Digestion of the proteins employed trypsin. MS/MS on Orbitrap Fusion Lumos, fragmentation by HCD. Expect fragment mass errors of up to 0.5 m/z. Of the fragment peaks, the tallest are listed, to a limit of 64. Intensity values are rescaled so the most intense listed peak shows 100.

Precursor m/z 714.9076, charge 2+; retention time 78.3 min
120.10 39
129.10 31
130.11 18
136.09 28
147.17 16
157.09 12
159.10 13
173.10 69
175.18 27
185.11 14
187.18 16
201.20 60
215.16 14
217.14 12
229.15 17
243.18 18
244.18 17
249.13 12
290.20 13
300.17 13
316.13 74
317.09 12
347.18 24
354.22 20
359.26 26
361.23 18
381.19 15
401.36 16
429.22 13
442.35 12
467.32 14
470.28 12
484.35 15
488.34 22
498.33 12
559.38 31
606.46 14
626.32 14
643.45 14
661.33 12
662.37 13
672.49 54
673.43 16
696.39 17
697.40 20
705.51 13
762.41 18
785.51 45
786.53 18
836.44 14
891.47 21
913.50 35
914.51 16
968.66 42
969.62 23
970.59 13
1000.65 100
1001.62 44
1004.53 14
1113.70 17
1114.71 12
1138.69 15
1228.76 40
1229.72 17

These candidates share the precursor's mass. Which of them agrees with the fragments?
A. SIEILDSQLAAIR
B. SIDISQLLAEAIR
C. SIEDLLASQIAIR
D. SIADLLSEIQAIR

Option: B; peptide: SIDISQLLAEAIR. b and y ions matched in the spectrum: 4 for A, 13 for B, 4 for C and 4 for D.

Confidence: secure
Matched peaks:
* 157.09 = y1-H2O
* 173.10 = a2
* 175.18 = y1
* 201.20 = b2
* 316.13 = b3
* 359.26 = y3
* 401.36 = a4
* 429.22 = b4
* 470.28 = y4-H2O
* 488.34 = y4
* 498.33 = b5-H2O
* 559.38 = y5
* 626.32 = b6-H2O
* 672.49 = y6
* 673.43 = y6 isotope
* 785.51 = y7
* 786.53 = y7 isotope
* 913.50 = y8
* 914.51 = y8 isotope
* 1000.65 = y9
* 1001.62 = y9 isotope
* 1113.70 = y10
* 1114.71 = y10 isotope
* 1228.76 = y11
* 1229.72 = y11 isotope